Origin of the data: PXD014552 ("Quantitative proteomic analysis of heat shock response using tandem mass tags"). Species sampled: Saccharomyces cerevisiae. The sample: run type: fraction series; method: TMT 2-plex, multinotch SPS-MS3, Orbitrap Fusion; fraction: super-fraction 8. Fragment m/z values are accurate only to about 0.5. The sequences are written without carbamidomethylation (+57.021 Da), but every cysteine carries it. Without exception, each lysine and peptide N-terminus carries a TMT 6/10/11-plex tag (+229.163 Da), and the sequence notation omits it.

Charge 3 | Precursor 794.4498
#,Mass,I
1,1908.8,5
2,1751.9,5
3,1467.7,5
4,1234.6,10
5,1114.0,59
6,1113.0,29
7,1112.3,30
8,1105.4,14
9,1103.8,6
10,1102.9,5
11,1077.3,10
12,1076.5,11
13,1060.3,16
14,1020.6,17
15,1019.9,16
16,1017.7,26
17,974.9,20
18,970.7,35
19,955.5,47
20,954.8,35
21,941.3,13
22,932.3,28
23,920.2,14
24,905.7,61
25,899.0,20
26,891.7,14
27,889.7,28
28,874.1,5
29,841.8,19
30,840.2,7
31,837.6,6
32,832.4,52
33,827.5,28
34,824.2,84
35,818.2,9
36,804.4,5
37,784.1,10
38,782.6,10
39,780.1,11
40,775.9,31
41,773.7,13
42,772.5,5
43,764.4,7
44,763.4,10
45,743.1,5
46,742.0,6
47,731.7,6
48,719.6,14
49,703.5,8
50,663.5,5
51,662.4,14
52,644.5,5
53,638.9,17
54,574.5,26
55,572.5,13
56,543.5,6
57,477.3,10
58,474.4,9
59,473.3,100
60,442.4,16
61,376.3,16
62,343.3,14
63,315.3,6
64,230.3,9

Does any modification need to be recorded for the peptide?
No, none.

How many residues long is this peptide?
The peptide is 15 residues long.

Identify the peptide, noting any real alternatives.
LVTCEGSEEKAFVPK - confident

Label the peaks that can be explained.
315.3 a1, 343.3 b1, 376.3 y1, 442.4 b2, 473.3 y2, 474.4 y2 iso1, 543.5 b3, 572.5 y3, 574.5 y6²⁺, 638.9 y7²⁺, 703.5 b4 or y8²⁺, 719.6 y4, 772.5 y5-H2O, 775.9 y10²⁺, 804.4 a5, 832.4 b11²⁺ or b5, 840.2 y11²⁺, 889.7 b6, 905.7 b12²⁺, 920.2 y12²⁺, 955.5 b13²⁺, 970.7 y13²⁺, 1019.9 y14²⁺, 1105.4 b8, 1234.6 b9